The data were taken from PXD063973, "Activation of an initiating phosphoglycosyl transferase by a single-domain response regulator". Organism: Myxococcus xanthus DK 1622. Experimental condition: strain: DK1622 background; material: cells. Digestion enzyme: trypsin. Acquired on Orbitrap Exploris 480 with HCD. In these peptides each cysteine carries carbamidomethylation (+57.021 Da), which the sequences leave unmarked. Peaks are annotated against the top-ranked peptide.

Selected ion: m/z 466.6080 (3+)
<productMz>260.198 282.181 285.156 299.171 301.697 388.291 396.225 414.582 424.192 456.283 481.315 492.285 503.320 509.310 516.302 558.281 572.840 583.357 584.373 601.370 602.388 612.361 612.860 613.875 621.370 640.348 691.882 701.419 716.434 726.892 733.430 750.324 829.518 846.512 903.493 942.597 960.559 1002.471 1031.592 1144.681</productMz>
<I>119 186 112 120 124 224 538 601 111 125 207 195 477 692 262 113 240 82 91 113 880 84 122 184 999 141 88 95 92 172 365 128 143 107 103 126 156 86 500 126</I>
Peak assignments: 260.198 is y_2 | 282.181 is internal PLA | 299.171 is internal LAN | 301.697 is y_5 2+ | 388.291 is y_3 | 396.225 is internal PLAN | 414.582 is y_11 3+ | 456.283 is internal VDKL | 503.320 is y_4 | 509.310 is internal PLANL | 516.302 is y_9 2+ | 572.840 is y_10 2+ | 584.373 is y_5-H2O | 602.388 is y_5 | 612.361 is y_11-H2O 2+ | 612.860 is y_11-NH3 2+ | 621.370 is y_11 2+ | 640.348 is internal PLANLM | 733.430 is y_6 | 846.512 is y_7 | 960.559 is y_8 | 1031.592 is y_9 | 1144.681 is y_10
Peptide matches:
  GVPLANLMVDKLK (confidence 90%)
Calculated mass: 1396.8112 Da | Mass error: -6.5 ppm | Explained intensity: 77% | Bonds covered: 10 of 12 | Organism: Myxococcus xanthus | Neutral mass: 1396.802 Da | Order taken from the database: G1-V2, L12-K13